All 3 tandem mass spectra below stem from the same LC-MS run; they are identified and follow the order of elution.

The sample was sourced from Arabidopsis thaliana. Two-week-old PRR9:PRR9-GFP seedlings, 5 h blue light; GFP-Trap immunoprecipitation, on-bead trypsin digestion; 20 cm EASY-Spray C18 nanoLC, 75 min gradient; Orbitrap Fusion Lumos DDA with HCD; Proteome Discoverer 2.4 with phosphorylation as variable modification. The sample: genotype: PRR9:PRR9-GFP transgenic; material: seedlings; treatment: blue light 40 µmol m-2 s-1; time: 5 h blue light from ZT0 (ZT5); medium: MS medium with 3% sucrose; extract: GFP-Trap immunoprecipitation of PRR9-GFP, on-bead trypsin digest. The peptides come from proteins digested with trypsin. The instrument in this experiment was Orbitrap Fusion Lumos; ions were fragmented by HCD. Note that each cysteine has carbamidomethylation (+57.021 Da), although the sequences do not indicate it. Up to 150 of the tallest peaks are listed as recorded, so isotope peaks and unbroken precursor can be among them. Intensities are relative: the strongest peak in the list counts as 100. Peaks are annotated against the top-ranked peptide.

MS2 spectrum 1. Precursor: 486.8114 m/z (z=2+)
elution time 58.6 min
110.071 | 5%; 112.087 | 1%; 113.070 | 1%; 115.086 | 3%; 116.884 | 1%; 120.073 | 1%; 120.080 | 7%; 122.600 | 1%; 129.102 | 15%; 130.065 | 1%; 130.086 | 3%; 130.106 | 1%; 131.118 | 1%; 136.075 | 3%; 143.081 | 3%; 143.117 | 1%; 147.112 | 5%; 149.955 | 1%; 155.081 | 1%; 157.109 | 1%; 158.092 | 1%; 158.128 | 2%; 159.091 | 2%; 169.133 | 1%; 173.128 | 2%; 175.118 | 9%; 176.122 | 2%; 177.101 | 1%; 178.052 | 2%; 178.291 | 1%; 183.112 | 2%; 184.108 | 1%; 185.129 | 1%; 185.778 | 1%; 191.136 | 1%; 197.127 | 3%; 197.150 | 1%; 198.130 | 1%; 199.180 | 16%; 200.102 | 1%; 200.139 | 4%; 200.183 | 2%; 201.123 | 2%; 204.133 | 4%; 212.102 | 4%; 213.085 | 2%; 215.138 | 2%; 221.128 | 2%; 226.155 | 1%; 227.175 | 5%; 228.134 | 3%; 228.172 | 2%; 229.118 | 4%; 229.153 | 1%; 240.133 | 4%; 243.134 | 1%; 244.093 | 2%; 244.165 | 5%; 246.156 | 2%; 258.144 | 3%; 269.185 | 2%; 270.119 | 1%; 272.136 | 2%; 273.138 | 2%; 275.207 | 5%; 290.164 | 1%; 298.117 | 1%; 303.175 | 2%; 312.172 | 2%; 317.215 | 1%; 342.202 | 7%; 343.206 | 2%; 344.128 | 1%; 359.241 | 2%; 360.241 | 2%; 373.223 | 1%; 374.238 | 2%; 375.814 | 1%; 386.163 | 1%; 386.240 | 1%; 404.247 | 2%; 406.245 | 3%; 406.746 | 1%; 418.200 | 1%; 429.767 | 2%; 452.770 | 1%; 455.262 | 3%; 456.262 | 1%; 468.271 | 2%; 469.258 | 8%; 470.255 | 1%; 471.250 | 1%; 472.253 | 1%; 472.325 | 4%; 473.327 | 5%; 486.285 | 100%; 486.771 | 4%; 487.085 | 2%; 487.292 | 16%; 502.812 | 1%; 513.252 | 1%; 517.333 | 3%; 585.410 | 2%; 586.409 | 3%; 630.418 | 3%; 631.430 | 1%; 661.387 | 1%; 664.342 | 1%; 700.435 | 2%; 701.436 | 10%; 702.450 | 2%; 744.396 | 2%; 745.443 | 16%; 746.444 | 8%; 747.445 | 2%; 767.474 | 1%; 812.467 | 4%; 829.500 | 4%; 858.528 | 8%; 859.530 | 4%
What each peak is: y1+ (147.11), y2+ (275.21), y3+ (404.25), y4+ (517.33), y5+ (630.42), y6+ (745.44), y6++ (373.22), y7+ (858.53), y7++ (429.77), b2+ (227.18), b3+ (342.20), y1-H2O+ (129.10), y1-NH3+ (130.09), y3-H2O+ (386.24), a2+ (199.18), y1-H2O+ 13C (130.11), a2+ 13C (200.18), b3+ 13C (343.21), y6+ 13C (746.44), y6+ 13C2 (747.45), y7+ 13C (859.53)
Rank 1: ILDLIEKK as its M+1 isotope (confidence 98%)
Modified residues: none
Measured neutral mass: 971.608 Da (M+1 peak)
Residues whose order the peaks leave open: none

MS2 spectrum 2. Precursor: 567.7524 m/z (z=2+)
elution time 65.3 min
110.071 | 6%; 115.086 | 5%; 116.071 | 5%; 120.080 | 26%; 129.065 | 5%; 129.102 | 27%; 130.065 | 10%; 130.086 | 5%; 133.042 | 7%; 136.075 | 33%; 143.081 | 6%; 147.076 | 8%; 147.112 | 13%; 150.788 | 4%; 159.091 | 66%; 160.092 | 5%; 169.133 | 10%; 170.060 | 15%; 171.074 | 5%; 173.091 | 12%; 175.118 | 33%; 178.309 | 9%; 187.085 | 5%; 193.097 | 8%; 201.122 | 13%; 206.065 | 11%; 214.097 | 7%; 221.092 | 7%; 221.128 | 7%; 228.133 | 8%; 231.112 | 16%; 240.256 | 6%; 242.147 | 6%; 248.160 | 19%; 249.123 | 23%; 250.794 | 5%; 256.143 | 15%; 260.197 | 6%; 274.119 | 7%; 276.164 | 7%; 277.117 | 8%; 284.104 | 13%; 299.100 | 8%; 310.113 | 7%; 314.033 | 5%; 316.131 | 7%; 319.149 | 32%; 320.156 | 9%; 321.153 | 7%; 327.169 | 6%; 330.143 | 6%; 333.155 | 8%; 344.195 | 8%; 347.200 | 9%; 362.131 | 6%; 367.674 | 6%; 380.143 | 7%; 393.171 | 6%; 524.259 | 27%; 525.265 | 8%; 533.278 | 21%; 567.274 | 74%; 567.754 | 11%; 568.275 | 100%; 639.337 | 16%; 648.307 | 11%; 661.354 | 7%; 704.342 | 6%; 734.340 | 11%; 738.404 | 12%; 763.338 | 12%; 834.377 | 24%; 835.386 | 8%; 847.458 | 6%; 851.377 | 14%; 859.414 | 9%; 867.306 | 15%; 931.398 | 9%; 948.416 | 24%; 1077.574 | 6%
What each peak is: y1+ (175.12), y2+ (276.16), y3+ (347.20), y4+ (533.28), y5+ (648.31), y6+ (763.34), y7+ (834.38), y8+ (948.42), y8-NH3+ (931.40), b2-NH3+ (284.10), immonium W (159.09), y7+ 13C (835.39)
Rank 1: WNADDWATR (confidence 99%)
Modified residues: none
Measured neutral mass: 1133.490 Da
Residues whose order the peaks leave open: none

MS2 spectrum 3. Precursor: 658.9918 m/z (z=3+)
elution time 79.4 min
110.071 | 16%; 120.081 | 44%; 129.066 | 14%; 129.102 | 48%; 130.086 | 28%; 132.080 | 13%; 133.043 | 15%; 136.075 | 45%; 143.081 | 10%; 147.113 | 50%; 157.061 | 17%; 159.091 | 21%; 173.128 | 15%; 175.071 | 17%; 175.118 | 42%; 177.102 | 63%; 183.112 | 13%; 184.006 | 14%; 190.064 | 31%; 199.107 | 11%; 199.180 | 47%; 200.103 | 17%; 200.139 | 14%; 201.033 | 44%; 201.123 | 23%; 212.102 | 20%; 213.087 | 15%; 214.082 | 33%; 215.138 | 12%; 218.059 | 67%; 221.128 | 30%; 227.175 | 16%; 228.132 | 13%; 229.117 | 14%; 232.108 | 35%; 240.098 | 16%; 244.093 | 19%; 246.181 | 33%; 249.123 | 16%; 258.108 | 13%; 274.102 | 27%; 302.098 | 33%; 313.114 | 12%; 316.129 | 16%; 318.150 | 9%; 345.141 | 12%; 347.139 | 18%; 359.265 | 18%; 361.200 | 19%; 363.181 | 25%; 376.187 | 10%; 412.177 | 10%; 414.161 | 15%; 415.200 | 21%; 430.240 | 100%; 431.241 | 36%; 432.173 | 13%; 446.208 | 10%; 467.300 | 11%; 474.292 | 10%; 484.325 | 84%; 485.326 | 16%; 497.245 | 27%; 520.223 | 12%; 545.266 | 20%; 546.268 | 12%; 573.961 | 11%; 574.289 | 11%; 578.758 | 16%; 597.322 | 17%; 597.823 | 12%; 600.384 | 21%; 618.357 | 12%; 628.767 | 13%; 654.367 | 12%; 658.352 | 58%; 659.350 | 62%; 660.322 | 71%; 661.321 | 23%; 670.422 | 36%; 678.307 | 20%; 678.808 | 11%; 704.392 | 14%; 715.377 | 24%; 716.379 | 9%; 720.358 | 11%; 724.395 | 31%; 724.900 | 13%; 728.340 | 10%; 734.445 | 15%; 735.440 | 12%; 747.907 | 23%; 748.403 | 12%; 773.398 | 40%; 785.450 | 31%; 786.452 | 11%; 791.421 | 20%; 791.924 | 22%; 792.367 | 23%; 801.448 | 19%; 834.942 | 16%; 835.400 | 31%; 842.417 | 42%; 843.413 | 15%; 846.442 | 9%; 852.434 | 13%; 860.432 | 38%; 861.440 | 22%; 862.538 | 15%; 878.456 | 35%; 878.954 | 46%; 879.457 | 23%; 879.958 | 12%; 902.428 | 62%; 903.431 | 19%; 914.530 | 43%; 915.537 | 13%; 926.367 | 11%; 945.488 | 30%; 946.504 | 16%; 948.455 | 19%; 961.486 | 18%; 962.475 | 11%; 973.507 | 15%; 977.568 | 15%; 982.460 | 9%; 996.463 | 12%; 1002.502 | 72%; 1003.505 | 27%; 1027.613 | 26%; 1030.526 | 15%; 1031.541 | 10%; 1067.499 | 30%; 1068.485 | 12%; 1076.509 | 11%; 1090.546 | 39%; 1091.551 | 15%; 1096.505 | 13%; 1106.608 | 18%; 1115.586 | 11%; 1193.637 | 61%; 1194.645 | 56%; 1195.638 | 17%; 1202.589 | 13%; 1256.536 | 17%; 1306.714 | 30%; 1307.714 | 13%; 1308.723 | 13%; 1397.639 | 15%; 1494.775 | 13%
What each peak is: y1+ (147.11), y2+ (246.18), y3+ (359.27), y4+ (474.29), y6+ (734.45), y7+ (862.54), y8+ (977.57), y9+ (1106.61), y10+ (1193.64), y10++ (597.32), y11+ (1306.71), y12++ (704.39), y13++ (747.91), y14++ (791.42), y15++ (834.94), y16++ (878.46), b2+ (218.06), y1-H2O+ (129.10), y1-NH3+ (130.09), a2+ (190.06), FLD internal (376.19), immonium F (120.08), immonium C(cam) (133.04), y10++ 13C (597.82), y13++ 13C (748.40), y14++ 13C (791.92), y16++ 13C (878.95), y16++ 13C2 (879.46), y16++ 13C3 (879.96), y10+ 13C (1194.65), y10+ 13C2 (1195.64), y11+ 13C (1307.71), y11+ 13C2 (1308.72)
Rank 1: GCSSSSTISEDKFLDIVK as its M+2 isotope (confidence 99%)
Modified residues: only the fixed ones
Measured neutral mass: 1973.954 Da (M+2 peak)
Residues whose order the peaks leave open: G1-C2, F13-L14